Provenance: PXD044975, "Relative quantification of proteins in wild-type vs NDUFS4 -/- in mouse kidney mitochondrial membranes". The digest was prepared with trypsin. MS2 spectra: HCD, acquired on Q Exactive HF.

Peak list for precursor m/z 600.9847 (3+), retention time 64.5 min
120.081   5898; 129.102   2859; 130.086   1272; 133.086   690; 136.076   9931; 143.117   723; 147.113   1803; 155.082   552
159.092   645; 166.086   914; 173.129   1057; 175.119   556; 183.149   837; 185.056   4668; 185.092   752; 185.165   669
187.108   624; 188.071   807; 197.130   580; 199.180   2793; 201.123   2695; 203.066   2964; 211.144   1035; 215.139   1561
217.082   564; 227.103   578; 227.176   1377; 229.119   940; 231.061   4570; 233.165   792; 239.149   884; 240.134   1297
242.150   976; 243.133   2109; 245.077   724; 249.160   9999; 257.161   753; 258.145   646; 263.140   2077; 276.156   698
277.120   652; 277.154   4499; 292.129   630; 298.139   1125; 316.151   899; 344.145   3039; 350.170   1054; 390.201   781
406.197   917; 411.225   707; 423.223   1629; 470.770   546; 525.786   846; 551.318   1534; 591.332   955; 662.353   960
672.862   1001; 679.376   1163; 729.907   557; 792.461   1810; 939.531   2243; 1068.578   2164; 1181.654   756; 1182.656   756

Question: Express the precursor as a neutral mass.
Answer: 1799.932 Da [(m/z − 1.00728) × 3].

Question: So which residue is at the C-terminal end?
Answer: Lysine, i.e. K.

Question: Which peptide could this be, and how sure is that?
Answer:
  DDLLYLEFLQKFEK (99%)

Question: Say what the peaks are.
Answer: imm F 120.08 | y1-H2O+ 129.10 | y1-NH3+ 130.09 | imm Y 136.08 | y1+ 147.11 | int(LL-CO) 199.18 | int(DL-CO) 201.12 | a2+ 203.07 | int(LE-CO) 215.14 | int(LL) 227.18 | int(DL) 229.12 | b2+ 231.06 | int(LQ) 242.15 | int(LE) 243.13 | int(LY-CO) 249.16 | int(QK) 257.16 | y2-H2O+ 258.15 | y2+ 276.16 | int(EF) 277.12 | int(LY) 277.15 | a3+ 316.15 | b3+ 344.15 | int(LEF) 390.20 | y3-NH3+ 406.20 | y3+ 423.22 | y8-H2O++ 525.79 | y4+ 551.32 | y9++ 591.33 | y5-NH3+ 662.35 | y10++ 672.86 | y5+ 679.38 | y6+ 792.46 | y7+ 939.53 | y8+ 1068.58 | y9+ 1181.65 | y9+ isotope 1182.66

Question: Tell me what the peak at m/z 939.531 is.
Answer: Identity of m/z 939.531: y7+ - the last 7 residues (FLQKFEK), charge 1+.

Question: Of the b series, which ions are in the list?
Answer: b2 and b3.

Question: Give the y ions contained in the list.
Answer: y1, y2, y3, y4, y5, y6, y7, y8, y9 and y10.